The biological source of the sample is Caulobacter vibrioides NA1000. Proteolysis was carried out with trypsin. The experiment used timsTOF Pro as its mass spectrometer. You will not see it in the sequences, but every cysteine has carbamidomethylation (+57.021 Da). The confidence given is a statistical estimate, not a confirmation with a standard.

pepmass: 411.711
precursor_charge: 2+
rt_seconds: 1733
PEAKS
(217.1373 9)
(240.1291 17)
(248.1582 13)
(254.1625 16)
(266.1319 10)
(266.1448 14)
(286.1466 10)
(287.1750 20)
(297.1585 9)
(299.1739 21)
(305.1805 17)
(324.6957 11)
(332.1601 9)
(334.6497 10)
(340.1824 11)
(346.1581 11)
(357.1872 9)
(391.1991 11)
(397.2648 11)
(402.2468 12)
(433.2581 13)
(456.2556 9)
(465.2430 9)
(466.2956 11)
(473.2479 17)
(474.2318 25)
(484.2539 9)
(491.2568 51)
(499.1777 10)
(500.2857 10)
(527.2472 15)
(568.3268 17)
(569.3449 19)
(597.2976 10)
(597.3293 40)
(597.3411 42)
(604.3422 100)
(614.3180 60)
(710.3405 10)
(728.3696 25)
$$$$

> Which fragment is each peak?
248.1582 -> y2+ +TK; 305.1805 -> y3+ +G; 491.2568 -> y4+ +W; 604.3422 -> y5+ +I; 332.1601 -> b3+ +SMI; 473.2479 -> y4-H2O+; 474.2318 -> y4-NH3+; 357.1872 -> int IWG

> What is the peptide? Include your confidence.
SMIWGTK (near certain)

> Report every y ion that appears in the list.
y2, y3, y4 and y5.

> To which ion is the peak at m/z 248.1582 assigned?
m/z 248.1582 corresponds to y2+, i.e. the last 2 residues (TK), charge 1+.

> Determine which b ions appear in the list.
b3.